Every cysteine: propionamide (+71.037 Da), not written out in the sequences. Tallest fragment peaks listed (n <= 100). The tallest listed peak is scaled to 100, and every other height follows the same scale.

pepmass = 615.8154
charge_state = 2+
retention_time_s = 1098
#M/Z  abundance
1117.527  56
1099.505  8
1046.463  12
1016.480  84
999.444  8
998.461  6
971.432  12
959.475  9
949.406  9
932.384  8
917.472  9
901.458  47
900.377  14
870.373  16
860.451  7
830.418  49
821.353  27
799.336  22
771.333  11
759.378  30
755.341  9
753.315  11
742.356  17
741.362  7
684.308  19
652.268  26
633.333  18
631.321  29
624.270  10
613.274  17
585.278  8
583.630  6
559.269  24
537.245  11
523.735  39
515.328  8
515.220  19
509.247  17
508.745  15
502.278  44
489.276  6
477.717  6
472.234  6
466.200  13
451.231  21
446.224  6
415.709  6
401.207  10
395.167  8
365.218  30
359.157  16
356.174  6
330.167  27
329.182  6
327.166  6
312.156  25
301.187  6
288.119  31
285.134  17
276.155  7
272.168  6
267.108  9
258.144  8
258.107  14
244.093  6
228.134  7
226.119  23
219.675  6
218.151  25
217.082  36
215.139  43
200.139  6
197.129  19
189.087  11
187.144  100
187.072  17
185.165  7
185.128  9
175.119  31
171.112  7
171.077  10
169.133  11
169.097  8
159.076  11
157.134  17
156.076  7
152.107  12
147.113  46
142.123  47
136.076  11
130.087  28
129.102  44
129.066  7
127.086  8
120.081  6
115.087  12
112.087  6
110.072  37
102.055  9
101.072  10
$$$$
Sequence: ITDAAQEHFAK [good]
Mods: none
Chemical formula: C54H83N15O18
Calculated mass: 1229.6041 Da
Matched intensity: 61%
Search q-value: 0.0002
Precursor neutral mass: 1229.616 Da
Fragment assignments: 101.07 = Q immonium, 102.06 = E immonium, 110.07 = H immonium, 120.08 = F immonium, 129.10 = y1-H2O, 130.09 = y1-NH3, 147.11 = y1, 159.08 = internal DA-CO, 187.07 = internal DA, 187.14 = a2, 189.09 = internal TD-CO, 197.13 = b2-H2O, 200.14 = y2-H2O, 215.14 = b2, 217.08 = internal TD, 218.15 = y2, 258.11 = internal QE, 267.11 = internal EH, 285.13 = internal HF, 288.12 = internal TDA, 312.16 = b3-H2O, 330.17 = b3, 356.17 = internal HFA, 359.16 = internal TDAA, 365.22 = y3, 395.17 = internal QEH, 401.21 = b4, 415.71 = y7^2, 451.23 = y8^2, 502.28 = y4, 508.75 = y9^2, 509.25 = y9^2 13C, 559.27 = y10^2, 631.32 = y5, 741.36 = y6-H2O, 742.36 = y6-NH3, 759.38 = y6, 830.42 = y7, 901.46 = y8, 998.46 = y9-H2O, 1016.48 = y9, 1117.53 = y10

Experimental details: Proteolysis was carried out with trypsin. Analysis was carried out on Q Exactive.